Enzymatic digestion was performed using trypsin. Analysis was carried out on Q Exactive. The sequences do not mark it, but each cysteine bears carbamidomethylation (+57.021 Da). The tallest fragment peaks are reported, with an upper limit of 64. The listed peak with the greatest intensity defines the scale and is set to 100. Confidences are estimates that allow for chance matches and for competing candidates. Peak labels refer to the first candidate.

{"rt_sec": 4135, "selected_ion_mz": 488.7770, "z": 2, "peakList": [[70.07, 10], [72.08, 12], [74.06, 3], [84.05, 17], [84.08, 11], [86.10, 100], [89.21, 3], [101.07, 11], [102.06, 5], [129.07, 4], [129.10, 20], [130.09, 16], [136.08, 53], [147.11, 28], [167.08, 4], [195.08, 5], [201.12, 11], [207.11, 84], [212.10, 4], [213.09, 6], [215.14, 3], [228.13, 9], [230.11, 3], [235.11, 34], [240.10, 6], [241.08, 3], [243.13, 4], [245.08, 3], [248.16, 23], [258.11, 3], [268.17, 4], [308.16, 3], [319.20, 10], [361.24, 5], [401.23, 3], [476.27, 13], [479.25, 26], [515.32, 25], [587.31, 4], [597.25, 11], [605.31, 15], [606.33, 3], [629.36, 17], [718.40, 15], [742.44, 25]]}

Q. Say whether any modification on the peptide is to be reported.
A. No.

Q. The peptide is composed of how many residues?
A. A total of 9 residues.

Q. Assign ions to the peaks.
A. 70.07 (P immonium) | 72.08 (V immonium) | 74.06 (T immonium) | 84.08 (K-NH3 immonium) | 86.10 (L/I immonium) | 129.10 (y1-H2O) | 130.09 (y1-NH3) | 136.08 (Y immonium) | 147.11 (y1) | 201.12 (y4-NH3++) | 207.11 (a2) | 212.10 (int NP) | 228.13 (int LN) | 235.11 (b2) | 248.16 (y2) | 268.17 (int PVA) | 319.20 (y3) | 515.32 (y5) | 629.36 (y6) | 742.44 (y7)

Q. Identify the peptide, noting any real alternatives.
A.
* AYLNPVATK | 99%

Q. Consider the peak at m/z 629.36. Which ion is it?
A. At m/z 629.36: y6, corresponding to the last 6 residues (NPVATK), charge 1+.

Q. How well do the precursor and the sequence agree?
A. The theoretical m/z is 488.7767, which gives an error of +0.5 ppm.

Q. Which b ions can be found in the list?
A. b2.

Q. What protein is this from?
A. phosphoenolpyruvate carboxylase (PEPC2, W8VLS4, Thalassiosira pseudonana), residues 444 to 452; the same sequence is also encoded elsewhere (other genes: 1).